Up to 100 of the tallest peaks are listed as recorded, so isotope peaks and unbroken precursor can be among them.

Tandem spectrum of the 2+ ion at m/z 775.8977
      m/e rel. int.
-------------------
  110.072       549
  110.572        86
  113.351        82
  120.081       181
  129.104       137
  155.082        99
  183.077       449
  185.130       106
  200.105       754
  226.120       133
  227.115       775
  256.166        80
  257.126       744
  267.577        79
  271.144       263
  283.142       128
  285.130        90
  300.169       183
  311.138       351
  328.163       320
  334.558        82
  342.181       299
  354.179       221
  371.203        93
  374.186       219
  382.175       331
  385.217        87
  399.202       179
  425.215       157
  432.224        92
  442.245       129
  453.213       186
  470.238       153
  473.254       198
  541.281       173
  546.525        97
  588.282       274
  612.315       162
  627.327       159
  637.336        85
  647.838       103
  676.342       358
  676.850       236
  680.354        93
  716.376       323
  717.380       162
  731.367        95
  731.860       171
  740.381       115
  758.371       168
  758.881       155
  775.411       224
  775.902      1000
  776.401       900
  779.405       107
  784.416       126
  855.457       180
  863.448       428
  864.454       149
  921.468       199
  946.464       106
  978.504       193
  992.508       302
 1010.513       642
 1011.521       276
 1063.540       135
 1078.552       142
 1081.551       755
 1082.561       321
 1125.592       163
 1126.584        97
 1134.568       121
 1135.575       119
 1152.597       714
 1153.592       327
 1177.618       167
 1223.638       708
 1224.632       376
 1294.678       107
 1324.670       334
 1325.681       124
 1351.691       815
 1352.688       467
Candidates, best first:
- AQGAAAAFFKDVFHA, 0.99
Mods: none | Elemental formula: C73H103N19O19 | Calculated monoisotopic mass: 1549.7678 Da | Intensity explained: 81% | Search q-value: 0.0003 | From protein: Anthranilate phosphoribosyltransferase (trpD, A0A4P6HNZ5) | Position in protein: 322-336 | Specificity: one end was not made by the enzyme | Order taken from the database: none
Ions assigned: y(2) (227.12); y(3) (374.19); y(4) (473.25); y(5) (588.28); y(6) (716.38); y(7) (863.45); y(7) 2+ (432.22); y(8) (1010.51); y(9) (1081.55); y(10) (1152.60); y(11) (1223.64); y(11) 2+ (612.32); y(12) (1294.68); y(12) 2+ (647.84); y(13) (1351.69); y(13) 2+ (676.34); y(14) 2+ (740.38); b(2) (200.11); b(3) (257.13); b(4) (328.16); b(5) (399.20); b(6) (470.24); b(7) (541.28); b(11) (1078.55); b(12) (1177.62); b(13) (1324.67); b(14) 2+ (731.37); y(8)-H2O (992.51); y(9)-H2O (1063.54); y(10)-H2O (1134.57); y(14)-NH3 2+ (731.86); b(2)-NH3 (183.08); b(4)-NH3 (311.14); b(5)-NH3 (382.18); b(6)-NH3 (453.21); a(4) (300.17); a(6) (442.25); parent 2+ (775.90); internal-GAAA (271.14); imm H (110.07); imm F (120.08); y(13) 2+ 13C (676.85); y(6) 13C (717.38); parent 2+ 13C (776.40); y(7) 13C (864.45); y(8) 13C (1011.52); y(9) 13C (1082.56); y(10)-H2O 13C (1135.58); y(10) 13C (1153.59); y(11) 13C (1224.63); b(13) 13C (1325.68); y(13) 13C (1352.69)

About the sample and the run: Recorded for this sample: material: cells; genotype: wild type; treatment: electron donor: ethanol; dose: 20 mM; medium: sulfate basal medium with cobalt and vitamin B12; time: mid-exponential phase. The protease used was trypsin. Spectra were recorded on Orbitrap Exploris 480 using HCD fragmentation.